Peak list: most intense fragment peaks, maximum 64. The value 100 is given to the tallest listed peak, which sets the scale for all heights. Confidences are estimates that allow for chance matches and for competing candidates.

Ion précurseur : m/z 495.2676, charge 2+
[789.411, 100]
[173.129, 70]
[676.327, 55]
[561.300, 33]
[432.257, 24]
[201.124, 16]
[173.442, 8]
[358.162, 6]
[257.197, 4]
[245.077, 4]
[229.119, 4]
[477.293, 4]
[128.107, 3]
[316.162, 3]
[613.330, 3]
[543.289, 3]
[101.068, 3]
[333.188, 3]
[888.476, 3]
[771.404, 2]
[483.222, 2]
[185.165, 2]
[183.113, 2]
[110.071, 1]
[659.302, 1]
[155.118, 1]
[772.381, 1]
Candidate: TVIDEVRTG
Confidence in the match: near certain, 99%
Observed mass: 988.521 Da
Residues the ladder does not order: R7-G9
Annotated peaks:
173.129 a2
183.113 b2-H2O
201.124 b2
229.119 int ID
245.077 int DE
316.162 y3-NH3
333.188 y3
358.162 int IDE
432.257 y4
543.289 y5-H2O
561.300 y5
659.302 y6-NH3
676.327 y6
771.404 y7-H2O
772.381 y7-NH3
789.411 y7
888.476 y8

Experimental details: The biological material was derived from Homo sapiens. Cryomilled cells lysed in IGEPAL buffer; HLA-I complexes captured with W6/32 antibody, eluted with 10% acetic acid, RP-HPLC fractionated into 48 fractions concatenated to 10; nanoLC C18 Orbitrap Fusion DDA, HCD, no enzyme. Digestion enzyme: none used. Spectrometer: Orbitrap Fusion.